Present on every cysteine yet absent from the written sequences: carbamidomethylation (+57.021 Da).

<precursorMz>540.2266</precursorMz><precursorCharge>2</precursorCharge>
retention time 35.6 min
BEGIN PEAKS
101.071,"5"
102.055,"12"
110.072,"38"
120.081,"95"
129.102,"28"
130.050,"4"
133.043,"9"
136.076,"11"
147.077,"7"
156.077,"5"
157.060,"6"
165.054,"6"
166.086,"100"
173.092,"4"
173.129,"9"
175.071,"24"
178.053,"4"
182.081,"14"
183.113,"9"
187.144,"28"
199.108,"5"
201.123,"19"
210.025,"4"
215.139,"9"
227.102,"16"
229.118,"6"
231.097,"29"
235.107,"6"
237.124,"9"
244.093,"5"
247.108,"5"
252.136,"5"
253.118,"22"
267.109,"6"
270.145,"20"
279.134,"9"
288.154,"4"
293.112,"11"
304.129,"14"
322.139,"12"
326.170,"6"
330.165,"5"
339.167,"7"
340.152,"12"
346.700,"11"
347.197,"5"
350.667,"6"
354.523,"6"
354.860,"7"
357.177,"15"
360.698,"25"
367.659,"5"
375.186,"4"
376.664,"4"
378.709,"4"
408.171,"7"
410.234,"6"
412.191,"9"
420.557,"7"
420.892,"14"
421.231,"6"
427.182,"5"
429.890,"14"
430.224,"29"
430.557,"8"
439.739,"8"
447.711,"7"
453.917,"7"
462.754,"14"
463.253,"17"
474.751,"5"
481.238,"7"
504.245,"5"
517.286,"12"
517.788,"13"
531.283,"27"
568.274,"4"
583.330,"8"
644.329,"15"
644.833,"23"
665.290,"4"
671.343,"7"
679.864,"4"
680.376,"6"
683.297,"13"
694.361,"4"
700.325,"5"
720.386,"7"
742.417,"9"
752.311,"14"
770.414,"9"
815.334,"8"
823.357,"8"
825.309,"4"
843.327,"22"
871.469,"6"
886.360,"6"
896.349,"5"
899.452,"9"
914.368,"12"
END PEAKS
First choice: TLEHSDCAF - 99%
Monoisotopic mass: 1078.4390 Da; Share of listed intensity explained: 32%; Bond coverage: 6 of 8; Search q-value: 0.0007; Measured neutral mass: 1078.439 Da; Peptide ends: one end was not made by the enzyme
Annotated peaks: 166.086: y1+, 237.124: y2+, 215.139: b2+, 481.238: b4+, 568.274: b5+, 683.297: b6+, 843.327: b7+, 914.368: b8+, 326.170: b3-H2O+, 665.290: b6-H2O+, 825.309: b7-H2O+, 896.349: b8-H2O+, 187.144: a2+, 815.334: a7+, 102.055: immonium E, 110.072: immonium H, 120.081: immonium F, 133.043: immonium C(cam)

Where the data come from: Sample origin: Homo sapiens. Conditions of this sample: material: prefrontal cortex, sarkosyl-insoluble filament extract; clinical group: FTLD-TDP type C; extract: sarkosyl-insoluble, chymotrypsin digest; fraction: 1. The digestion used chymotrypsin. Acquired on Q Exactive Plus with HCD.